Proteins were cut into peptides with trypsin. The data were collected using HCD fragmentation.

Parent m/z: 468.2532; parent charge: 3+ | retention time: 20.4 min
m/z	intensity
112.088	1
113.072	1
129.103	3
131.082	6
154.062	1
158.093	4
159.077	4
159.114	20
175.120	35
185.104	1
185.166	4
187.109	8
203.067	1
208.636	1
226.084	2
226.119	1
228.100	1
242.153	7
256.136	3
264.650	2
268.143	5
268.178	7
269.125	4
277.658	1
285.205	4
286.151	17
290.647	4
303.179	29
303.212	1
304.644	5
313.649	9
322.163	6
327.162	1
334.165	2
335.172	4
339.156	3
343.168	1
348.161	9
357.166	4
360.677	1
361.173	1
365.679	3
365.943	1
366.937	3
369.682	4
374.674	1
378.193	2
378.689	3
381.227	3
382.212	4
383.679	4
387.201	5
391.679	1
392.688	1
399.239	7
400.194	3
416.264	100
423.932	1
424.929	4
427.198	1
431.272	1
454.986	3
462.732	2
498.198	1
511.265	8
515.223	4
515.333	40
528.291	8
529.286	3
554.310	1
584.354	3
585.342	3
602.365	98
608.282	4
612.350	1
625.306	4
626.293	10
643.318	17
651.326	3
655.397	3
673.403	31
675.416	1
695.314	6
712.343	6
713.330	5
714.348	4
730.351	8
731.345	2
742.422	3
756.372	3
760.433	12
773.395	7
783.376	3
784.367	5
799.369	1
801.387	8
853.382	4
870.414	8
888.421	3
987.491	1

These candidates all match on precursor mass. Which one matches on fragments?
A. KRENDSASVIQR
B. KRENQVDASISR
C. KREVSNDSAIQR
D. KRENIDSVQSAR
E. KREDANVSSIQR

Option A.

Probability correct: 99%
Peak assignments: 112.088 [immonium R-17] | 131.082 [SA-28 internal] | 158.093 [y1-17] | 159.077 [SA internal] | 159.114 [SV-28 internal] | 175.120 [y1] | 187.109 [SV internal] | 203.067 [DS internal] | 208.636 [y3^2] | 242.153 [IQ internal] | 256.136 [b4-17^2] | 264.650 [b4^2] | 268.178 [b2-17] | 285.205 [b2] | 286.151 [y2-17] | 303.179 [y2] | 313.649 [b5-17^2] | 322.163 [b5^2] | 357.166 [b6-17^2] | 365.679 [b6^2] | 392.688 [b7-17^2] | 399.239 [y3-17] | 400.194 [REN internal] | 416.264 [y3] | 511.265 [b4-17] | 515.223 [REND internal] | 515.333 [y4] | 528.291 [b4] | 584.354 [y5-18] | 585.342 [y5-17] | 602.365 [y5] | 625.306 [b5-18] | 626.293 [b5-17] | 643.318 [b5] | 655.397 [y6-18] | 673.403 [y6] | 712.343 [b6-18] | 713.330 [b6-17] | 730.351 [b6] | 742.422 [y7-18] | 760.433 [y7] | 773.395 [a7] | 783.376 [b7-18] | 784.367 [b7-17] | 801.387 [b7] | 870.414 [b8-18] | 888.421 [b8] | 987.491 [b9]